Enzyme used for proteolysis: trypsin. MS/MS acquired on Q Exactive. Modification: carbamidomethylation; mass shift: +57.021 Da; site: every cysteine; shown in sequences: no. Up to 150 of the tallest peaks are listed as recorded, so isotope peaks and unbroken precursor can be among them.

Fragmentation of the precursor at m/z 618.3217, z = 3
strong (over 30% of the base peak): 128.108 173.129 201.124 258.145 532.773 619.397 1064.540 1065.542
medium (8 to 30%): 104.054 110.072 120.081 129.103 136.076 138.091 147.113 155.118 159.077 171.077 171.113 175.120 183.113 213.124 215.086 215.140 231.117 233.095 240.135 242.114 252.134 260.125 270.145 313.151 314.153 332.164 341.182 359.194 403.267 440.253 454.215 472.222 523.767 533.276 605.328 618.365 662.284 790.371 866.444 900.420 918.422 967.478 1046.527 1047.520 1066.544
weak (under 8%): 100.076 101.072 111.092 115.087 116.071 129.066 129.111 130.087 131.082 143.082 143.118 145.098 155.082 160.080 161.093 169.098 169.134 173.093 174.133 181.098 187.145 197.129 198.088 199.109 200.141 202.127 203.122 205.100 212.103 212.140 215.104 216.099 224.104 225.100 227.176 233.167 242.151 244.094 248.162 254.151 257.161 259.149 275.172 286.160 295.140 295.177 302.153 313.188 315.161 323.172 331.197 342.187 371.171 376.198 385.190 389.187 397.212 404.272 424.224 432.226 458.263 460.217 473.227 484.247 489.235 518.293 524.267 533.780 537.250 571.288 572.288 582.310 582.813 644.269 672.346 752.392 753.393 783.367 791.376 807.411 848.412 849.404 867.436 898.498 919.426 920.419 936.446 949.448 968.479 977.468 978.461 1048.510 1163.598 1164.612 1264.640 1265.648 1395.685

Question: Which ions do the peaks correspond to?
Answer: 147.113 (y1+ +K) | 275.172 (y2+ +Q) | 138.091 (y2++) | 403.267 (y3+ +K) | 518.293 (y4+ +D) | 605.328 (y5+ +S) | 752.392 (y6+ +F) | 866.444 (y7+ +N) | 967.478 (y8+ +T) | 484.247 (y8++) | 1064.540 (y9+ +P) | 532.773 (y9++) | 1163.598 (y10+ +V) | 582.310 (y10++) | 1264.640 (y11+ +T) | 1395.685 (y12+ +M) | 201.124 (b2+ +VT) | 359.194 (b4+ +SA) | 458.263 (b5+ +V) | 129.103 (y1-H2O+) | 130.087 (y1-NH3+) | 257.161 (y2-H2O+) | 258.145 (y2-NH3+) | 849.404 (y7-NH3+) | 1046.527 (y9-H2O+) | 1047.520 (y9-NH3+) | 523.767 (y9-H2O++) | 183.113 (b2-H2O+) | 270.145 (b3-H2O+) | 341.182 (b4-H2O+) | 440.253 (b5-H2O+) | 571.288 (b6-H2O+) | 672.346 (b7-H2O+) | 173.129 (a2+) | 331.197 (a4+) | 131.082 (int(SA-CO)) | 143.118 (int(AV-CO)) | 159.077 (int(SA)) | 169.134 (int(VP-CO)) | 171.113 (int(AV)) | 181.098 (int(PT-H2O)) | 197.129 (int(VP)) | 198.088 (int(TN-H2O)) | 199.109 (int(PT)) | 203.122 (int(VM-CO)) | 205.100 (int(MT-CO)) | 215.086 (int(MT-H2O)) | 216.099 (int(TN)) | 231.117 (int(VM)) | 233.095 (int(MT)) | 242.114 (int(TSA-H2O)) | 260.125 (int(TSA)) | 295.140 (int(PTN-H2O)) | 302.153 (int(AVM)) | 313.151 (int(PTN)) | 314.153 (int(VMT-H2O)) | 332.164 (int(VMT)) | 389.187 (int(SAVM)) | 460.217 (int(PTNF)) | 662.284 (int(PTNFSD)) | 101.072 (immonium Q) | 104.054 (immonium M) | 120.081 (immonium F) | 160.080 (int(SA) iso1) | 174.133 (a2+ iso1) | 202.127 (b2+ iso1) | 259.149 (y2-NH3+ iso1) | 342.187 (b4-H2O+ iso1) | 404.272 (y3+ iso1) | 524.267 (y9-H2O++ iso1) | 533.276 (y9++ iso1) | 533.780 (y9++ iso2) | 572.288 (b6-H2O+ iso1) | 582.813 (y10++ iso1) | 753.393 (y6+ iso1) | 968.479 (y8+ iso1) | 1065.542 (y9+ iso1) | 1066.544 (y9+ iso2) | 1265.648 (y11+ iso1)

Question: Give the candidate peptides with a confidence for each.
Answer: VTSAVMTVPTNFSDKQK
Probability: 0.99

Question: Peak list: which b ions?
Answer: b2, b4 and b5.